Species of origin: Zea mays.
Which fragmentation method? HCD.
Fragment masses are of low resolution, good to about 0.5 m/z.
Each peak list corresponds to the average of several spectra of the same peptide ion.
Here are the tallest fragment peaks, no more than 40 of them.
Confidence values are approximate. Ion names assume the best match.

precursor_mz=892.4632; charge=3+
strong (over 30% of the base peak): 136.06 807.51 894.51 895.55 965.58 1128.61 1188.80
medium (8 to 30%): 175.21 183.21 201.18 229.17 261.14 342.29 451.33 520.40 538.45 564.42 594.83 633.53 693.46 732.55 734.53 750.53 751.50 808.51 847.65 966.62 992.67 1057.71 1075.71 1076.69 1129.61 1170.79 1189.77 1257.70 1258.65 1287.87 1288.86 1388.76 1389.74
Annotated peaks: immonium Y at 136.06, y1 at 175.21, a2 at 201.18, b2 at 229.17, b3 at 342.29, y3 at 451.33, b5-H2O or b10^2 at 538.45, y4 at 564.42, y5 at 693.46, y6-H2O at 732.55, y6 at 750.53, y6 isotope at 751.50, y7 at 807.51, y7 isotope at 808.51, y8 at 894.51, y8 isotope at 895.55, y9 at 965.58, y9 isotope at 966.62, b10-H2O at 1057.71, b10 at 1075.71, b10 isotope at 1076.69, y10 at 1128.61, y10 isotope at 1129.61, b11-H2O at 1170.79, b11 at 1188.80, b11 isotope at 1189.77, y11 at 1257.70, y11 isotope at 1258.65, b12 at 1287.87, b12 isotope at 1288.86, y12 at 1388.76, y12 isotope at 1389.74
Ranked matches:
1) EVILTPTHLAIVMEYASGGELFER (confidence 99%)
Mods: none | Molecular formula: C121H191N29O37S | Explained intensity: 89%